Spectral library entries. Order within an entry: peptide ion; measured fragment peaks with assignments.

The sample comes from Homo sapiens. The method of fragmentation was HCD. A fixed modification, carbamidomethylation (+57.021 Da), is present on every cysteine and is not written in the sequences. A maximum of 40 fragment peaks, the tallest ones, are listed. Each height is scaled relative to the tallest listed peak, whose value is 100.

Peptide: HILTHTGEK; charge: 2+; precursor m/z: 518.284
110.072|100.00 immonium H
223.156|74.41 a2
785.417|49.44 y7
251.151|36.82 b2
299.063|31.45
244.166|26.29
129.103|19.23 y1-18
898.503|17.80 y8
147.113|15.69 y1
401.289|12.14
178.135|11.55
434.226|11.14 y4
167.056|10.88
346.225|10.41 b3-18
421.258|10.38
672.337|10.02 y6
138.067|9.04
175.119|8.51
445.232|8.50 b8(2+)
130.087|8.37 y1-17
767.403|7.26 y7-18
567.359|7.23
571.281|6.59 y5
333.177|6.43 y3
509.288|6.42
112.051|5.76
390.156|5.50
239.115|5.16 internal TH
415.038|4.99
344.978|4.90
352.199|4.81 b6(2+)
359.029|4.64
639.311|4.34
407.178|4.28
225.099|4.10
535.264|3.82
453.248|3.74 internal LTHT
112.088|3.73
372.143|3.69
509.780|3.58
Reliability: 99%